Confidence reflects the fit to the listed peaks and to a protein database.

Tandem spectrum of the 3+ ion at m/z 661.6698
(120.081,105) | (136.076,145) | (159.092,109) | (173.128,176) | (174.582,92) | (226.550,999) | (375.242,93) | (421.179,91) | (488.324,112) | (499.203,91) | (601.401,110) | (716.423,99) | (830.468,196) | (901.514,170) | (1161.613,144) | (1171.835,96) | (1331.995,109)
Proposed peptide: VPDSHADFAAAANDLISIR (0.90)
Formula: C86H135N25O29 | Precursor error: +0.9 ppm | Matched intensity: 30% | Residues whose order the peaks leave open: V1-A11, S17-R19
Ions assigned:
(120.081,105) Imm-F | (136.076,145) unknown | (159.092,109) unknown | (173.128,176) unknown | (174.582,92) unknown | (226.550,999) unknown | (375.242,93) y3 | (421.179,91) unknown | (488.324,112) y4 | (499.203,91) unknown | (601.401,110) y5 | (716.423,99) y6 | (830.468,196) y7 | (901.514,170) y8 | (1161.613,144) unknown | (1171.835,96) unknown | (1331.995,109) unknown

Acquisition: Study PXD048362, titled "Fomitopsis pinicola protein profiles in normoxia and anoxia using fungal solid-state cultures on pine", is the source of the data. The sample analysed here came from Fomitopsis pinicola. Cleavage enzyme: trypsin. Analysis was carried out on Orbitrap Exploris 480.